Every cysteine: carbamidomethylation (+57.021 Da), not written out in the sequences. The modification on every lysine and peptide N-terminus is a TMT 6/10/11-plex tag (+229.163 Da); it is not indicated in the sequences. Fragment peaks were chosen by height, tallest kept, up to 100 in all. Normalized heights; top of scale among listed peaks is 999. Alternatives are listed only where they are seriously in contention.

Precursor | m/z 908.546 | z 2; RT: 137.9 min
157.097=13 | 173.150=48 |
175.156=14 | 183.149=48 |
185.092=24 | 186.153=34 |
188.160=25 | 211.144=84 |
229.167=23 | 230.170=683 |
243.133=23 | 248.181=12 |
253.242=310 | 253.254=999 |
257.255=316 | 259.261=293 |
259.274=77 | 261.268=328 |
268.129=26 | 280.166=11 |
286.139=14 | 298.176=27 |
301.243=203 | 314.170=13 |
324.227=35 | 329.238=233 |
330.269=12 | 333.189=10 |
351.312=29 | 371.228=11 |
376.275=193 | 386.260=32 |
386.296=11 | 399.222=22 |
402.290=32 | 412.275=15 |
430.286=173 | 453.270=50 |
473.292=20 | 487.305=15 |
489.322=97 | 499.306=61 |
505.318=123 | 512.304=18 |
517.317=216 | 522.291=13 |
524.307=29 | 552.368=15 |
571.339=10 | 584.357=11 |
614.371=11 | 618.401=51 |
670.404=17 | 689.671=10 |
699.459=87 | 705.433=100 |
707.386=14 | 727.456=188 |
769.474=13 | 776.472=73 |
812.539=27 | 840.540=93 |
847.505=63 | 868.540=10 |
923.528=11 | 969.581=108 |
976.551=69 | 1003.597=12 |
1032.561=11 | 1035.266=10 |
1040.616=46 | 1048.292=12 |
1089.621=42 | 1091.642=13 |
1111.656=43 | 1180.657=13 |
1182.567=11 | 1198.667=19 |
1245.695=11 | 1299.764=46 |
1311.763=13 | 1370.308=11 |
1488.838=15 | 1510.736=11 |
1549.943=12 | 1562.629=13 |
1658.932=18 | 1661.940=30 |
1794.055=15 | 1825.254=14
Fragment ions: {"376.275": "y1 +K", "505.318": "y2 +E", "618.401": "y3 +I", "705.433": "y4 +S", "776.472": "y5 +A", "847.505": "y6 +A", "976.551": "y7 +E", "1299.764": "y10 +PLI", "329.238": "b1 +V", "430.286": "b2 +T", "517.317": "b3 +S", "614.371": "b4 +P", "727.456": "b5 +L", "840.540": "b6 +I", "969.581": "b7 +E", "1040.616": "b8 +A", "1111.656": "b9 +A", "1311.763": "b11 +SI", "487.305": "y2-H2O", "412.275": "b2-H2O", "499.306": "b3-H2O", "301.243": "a1", "402.290": "a2", "489.322": "a3", "699.459": "a5", "812.539": "a6", "268.129": "int(TSP-H2O)", "280.166": "int(SPL-H2O)", "286.139": "int(TSP)", "298.176": "int(SPL)", "314.170": "int(IEA)", "324.227": "int(PLI)", "399.222": "int(TSPL)", "453.270": "int(PLIE)", "524.307": "int(PLIEA)", "230.170": "intact tag"}
Candidate: VTSPLIEAASIEK, very high
Mods: only the fixed ones
Chemical formula: C76[13C]8H144N16[15N]2O25
Monoisotopic mass: 1815.0759 Da
Explained intensity: 50%
Cleavages seen: 12 of 12
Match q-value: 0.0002
Protein match: Proteasome subunit alpha type (MGAL_10B062680, A0A8B6FI99)
Residues: 54-66
Species: Mytilus galloprovincialis
Neutral mass: 1815.077 Da

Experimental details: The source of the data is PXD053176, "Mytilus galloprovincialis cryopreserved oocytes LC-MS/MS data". Taxonomy: Mytilus galloprovincialis. Experimental condition: material: oocytes; multiplexed conditions: seawater control, DMSO 1.5 M, ethylene glycol 1.5 M, each cryoprotectant with flash freezing or monitored slow freezing; fraction: 5. The digestion used trypsin. Acquisition instrument: LTQ Orbitrap Elite.